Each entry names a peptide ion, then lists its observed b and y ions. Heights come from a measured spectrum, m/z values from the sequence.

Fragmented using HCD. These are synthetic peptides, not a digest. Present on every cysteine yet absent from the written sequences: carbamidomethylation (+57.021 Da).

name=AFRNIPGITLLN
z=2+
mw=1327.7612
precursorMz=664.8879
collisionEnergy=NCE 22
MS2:
133.0608(0.13) (y1); 246.1448(0.39) (y2);
359.2289(0.09) (y3); 375.2139(0.01) (b3);
435.2532(0.03) (b8 2+); 460.2766(0.17) (y4);
485.7771(0.41) (b9 2+); 542.3191(1.00) (b10 2+);
598.8611(0.77) (b11 2+); 602.3409(0.55) (b5);
699.3937(0.02) (b6); 727.4349(0.39) (y7);
756.4152(0.01) (b7); 869.4992(0.25) (b8);
970.5469(0.18) (b9); 1083.6310(0.39) (b10);
1196.7150(0.08) (b11)

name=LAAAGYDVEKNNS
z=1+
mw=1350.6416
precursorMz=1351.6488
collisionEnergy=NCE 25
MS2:
462.2307(0.96) (y4); 591.2733(0.81) (y5);
662.3144(0.44) (b7); 690.3417(0.84) (y6);
761.3828(0.60) (b8); 805.3687(0.38) (y7);
890.4254(0.73) (b9); 968.4319(0.20) (y8);
1018.5204(0.76) (b10); 1025.4534(0.47) (y9);
1096.4906(0.42) (y10); 1132.5634(0.94) (b11);
1167.5277(0.67) (y11); 1246.6062(1.00) (b12)

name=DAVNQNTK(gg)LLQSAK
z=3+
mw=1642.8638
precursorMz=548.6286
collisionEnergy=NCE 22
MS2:
147.1128(0.02) (y1); 187.0713(0.43) (b2);
218.1499(0.01) (y2); 273.6659(0.01) (y5 2+);
286.1397(0.15) (b3); 305.1819(0.06) (y3);
330.2080(0.02) (y6 2+); 400.1827(0.02) (b4);
433.2405(0.11) (y4); 451.2769(0.11) (y7 2+);
493.2385(0.06) (b8 2+); 501.8008(0.08) (y8 2+);
528.2413(0.03) (b5); 546.3246(0.20) (y5);
549.7805(0.03) (b9 2+); 558.8222(0.08) (y9 2+);
622.8515(0.14) (y10 2+); 642.2842(0.02) (b6);
659.4086(0.29) (y6); 679.8730(1.00) (y11 2+);
729.4072(0.88) (y12 2+); 743.3318(0.03) (b7);
764.9257(0.02) (y13 2+); 901.5466(0.02) (y7);
985.4697(0.01) (b8); 1002.5942(0.01) (y8);
1116.6372(0.02) (y9)

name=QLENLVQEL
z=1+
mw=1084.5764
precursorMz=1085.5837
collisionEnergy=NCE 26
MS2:
242.1499(0.08) (b2); 371.1925(0.25) (b3);
389.2031(0.25) (y3); 485.2354(0.27) (b4);
488.2715(0.12) (y4); 598.3195(0.85) (b5);
697.3879(1.00) (b6); 715.3985(0.08) (y6);
825.4465(0.32) (b7); 954.4891(0.42) (b8)

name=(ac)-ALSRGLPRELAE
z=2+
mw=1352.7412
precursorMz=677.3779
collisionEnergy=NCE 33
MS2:
148.0604(0.32) (y1); 219.0975(0.46) (y2);
227.1390(0.33) (b2); 314.1711(0.13) (b3);
332.1816(0.04) (y3); 369.2189(0.04) (b7 2+);
447.2694(0.46) (b8 2+); 461.2242(0.02) (y4);
470.2722(0.32) (b4); 511.7907(0.45) (b9 2+);
520.7960(0.12) (y9 2+); 527.2936(0.06) (b5);
564.3120(0.10) (y10 2+); 568.3328(0.24) (b10 2+);
603.8513(0.74) (b11 2+); 617.3253(0.06) (y5);
620.8541(0.08) (y11 2+); 640.3777(1.00) (b6);
714.3781(0.76) (y6); 737.4304(0.06) (b7);
827.4622(0.10) (y7); 884.4836(0.83) (y8)

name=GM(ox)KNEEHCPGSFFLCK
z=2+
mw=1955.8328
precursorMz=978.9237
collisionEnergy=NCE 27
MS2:
147.1128(0.07) (y1); 205.0641(0.05) (b2);
307.1435(0.81) (y2); 420.2275(0.30) (y3);
567.2960(0.24) (y4); 576.2446(0.14) (b5);
705.2872(0.19) (b6); 769.3136(0.18) (b13 2+);
801.3964(0.10) (y6); 825.8556(0.21) (b14 2+);
842.3461(0.29) (b7); 876.8953(0.33) (y14 2+);
905.8709(0.45) (b15 2+); 950.4130(0.08) (y15 2+);
955.4706(1.00) (y8); 1002.3768(0.46) (b8);
1115.5012(0.37) (y9); 1252.5602(0.41) (y10);
1381.6028(0.18) (y11); 1510.6454(0.15) (y12);
1537.6199(0.23) (b13); 1624.6882(0.19) (y13);
1650.7040(0.20) (b14)

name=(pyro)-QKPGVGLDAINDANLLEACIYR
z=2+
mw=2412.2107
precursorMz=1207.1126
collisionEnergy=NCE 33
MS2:
175.1190(0.86) (y1); 240.1343(0.19) (b2);
337.1870(0.06) (b3); 338.1823(0.28) (y2);
394.2085(0.11) (b4); 451.2664(0.42) (y3);
493.2769(0.67) (b5); 550.2984(0.09) (b6);
611.2970(0.33) (y4); 663.3824(0.26) (b7);
682.3341(0.61) (y5); 745.3859(0.05) (b15 2+);
778.4094(0.44) (b8); 811.3767(0.54) (y6);
849.4465(0.21) (b9); 924.4608(0.41) (y7);
962.5306(0.24) (b10); 1037.5448(0.28) (y8);
1076.5735(0.12) (b11); 1087.5492(0.92) (y20 2+);
1151.5878(0.33) (y9); 1191.6005(0.17) (b12);
1222.6249(0.81) (y10); 1337.6519(0.35) (y11);
1451.6947(1.00) (y12); 1489.7645(0.06) (b15);
1564.7788(0.38) (y13); 1635.8159(0.59) (y14);
1750.8429(0.36) (y15); 1920.9484(0.34) (y17)